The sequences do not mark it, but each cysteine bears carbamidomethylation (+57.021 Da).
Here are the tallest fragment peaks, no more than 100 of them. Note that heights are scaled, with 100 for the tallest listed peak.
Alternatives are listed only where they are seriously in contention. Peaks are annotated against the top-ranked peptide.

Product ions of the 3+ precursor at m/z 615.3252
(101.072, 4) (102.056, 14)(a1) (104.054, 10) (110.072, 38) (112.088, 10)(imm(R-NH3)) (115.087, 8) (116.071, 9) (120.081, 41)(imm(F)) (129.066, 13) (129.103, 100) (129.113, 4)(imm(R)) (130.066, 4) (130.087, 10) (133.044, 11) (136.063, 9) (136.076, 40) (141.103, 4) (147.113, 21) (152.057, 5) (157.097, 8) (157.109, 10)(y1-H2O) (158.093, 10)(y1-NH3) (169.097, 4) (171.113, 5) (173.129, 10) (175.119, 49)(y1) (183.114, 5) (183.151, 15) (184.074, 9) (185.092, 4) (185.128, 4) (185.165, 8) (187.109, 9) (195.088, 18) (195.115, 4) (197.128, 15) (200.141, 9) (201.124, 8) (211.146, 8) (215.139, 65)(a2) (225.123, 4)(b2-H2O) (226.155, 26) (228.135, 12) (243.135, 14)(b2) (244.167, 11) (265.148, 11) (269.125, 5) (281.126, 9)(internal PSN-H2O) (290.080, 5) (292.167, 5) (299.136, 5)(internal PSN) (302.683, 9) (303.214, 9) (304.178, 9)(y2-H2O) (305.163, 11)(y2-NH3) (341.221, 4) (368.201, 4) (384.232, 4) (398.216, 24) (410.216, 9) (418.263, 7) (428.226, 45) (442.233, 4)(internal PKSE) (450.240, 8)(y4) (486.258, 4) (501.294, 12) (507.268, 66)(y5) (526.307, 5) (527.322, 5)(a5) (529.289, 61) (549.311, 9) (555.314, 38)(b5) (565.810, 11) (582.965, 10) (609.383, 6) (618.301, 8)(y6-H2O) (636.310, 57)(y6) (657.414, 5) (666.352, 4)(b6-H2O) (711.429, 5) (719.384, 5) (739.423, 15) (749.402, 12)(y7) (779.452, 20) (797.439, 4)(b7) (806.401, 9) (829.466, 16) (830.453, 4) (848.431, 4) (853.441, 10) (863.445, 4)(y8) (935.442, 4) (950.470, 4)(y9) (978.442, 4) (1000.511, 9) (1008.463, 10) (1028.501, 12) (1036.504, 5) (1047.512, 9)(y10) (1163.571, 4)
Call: EIPKSELPSNIEGGAFR
Posterior probability: 0.99
PTMs: none
Mass error: +3.4 ppm
Backbone bonds with an ion: 10 of 16
Protein match: 60S ribosomal protein L13 (un-25, Q7S709)
Taxon: Neurospora crassa

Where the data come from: Species of origin: Neurospora crassa. Sample details: strain: FGSC 2489; genotype: wild type; medium: Vogel's salts, pre-grown on 2% sucrose; treatment: cellobiose; dose: 0.5%; time: 2 minute; extract: IMAC phosphopeptide enrichment. For digestion, trypsin was used. Which instrument? Q Exactive.